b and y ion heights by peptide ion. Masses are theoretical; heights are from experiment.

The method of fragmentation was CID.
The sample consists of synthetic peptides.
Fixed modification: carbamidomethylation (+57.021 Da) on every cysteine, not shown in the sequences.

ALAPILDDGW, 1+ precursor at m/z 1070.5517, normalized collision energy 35
[
466.302 [60] b5
492.173 [10] y4
579.386 [100] b6
605.257 [160] y5
694.413 [60] b7
809.440 [110] b8
815.393 [1000] y7
866.462 [130] b9
886.430 [400] y8
]

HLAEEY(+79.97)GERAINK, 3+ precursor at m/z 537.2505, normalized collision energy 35
[
223.142 [120] y4²⁺
226.119 [60] b4²⁺
251.150 [330] b2
261.156 [80] y2
301.193 [30] y5²⁺
322.187 [30] b3
374.240 [30] y3
394.225 [10] y7²⁺
440.665 [10] b7²⁺
445.277 [70] y4
451.230 [50] b4
505.187 [170] b8²⁺
515.740 [220] y8²⁺
580.273 [140] b5
583.237 [90] b9²⁺
601.378 [30] y5
618.756 [190] b10²⁺
644.782 [40] y10²⁺
675.298 [260] b11²⁺
680.301 [1000] y11²⁺
730.421 [20] y6
732.319 [300] b12²⁺
736.843 [500] y12²⁺
787.442 [20] y7
823.302 [30] b6
1009.366 [20] b8
]

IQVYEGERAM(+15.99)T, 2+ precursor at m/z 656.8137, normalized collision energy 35
[
242.150 [534] b2
267.101 [102] y2
312.145 [11] y5²⁺
338.138 [91] y3
341.218 [443] b3
405.177 [23] y7²⁺
486.708 [23] y8²⁺
494.239 [261] y4
504.282 [125] b4
523.767 [68] b9²⁺
536.242 [80] y9²⁺
597.285 [1000] b10²⁺
600.272 [216] y10²⁺
623.282 [125] y5
633.324 [307] b5
680.303 [466] y6
690.346 [57] b6
809.346 [284] y7
819.388 [159] b7
972.409 [773] y8
975.489 [227] b8
1046.526 [216] b9
1071.478 [955] y9
]

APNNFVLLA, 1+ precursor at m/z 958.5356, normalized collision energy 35
[
397.183 [20] b4
544.251 [90] b5
643.320 [170] b6
756.404 [290] b7
869.488 [1000] b8
887.499 [30] y8
]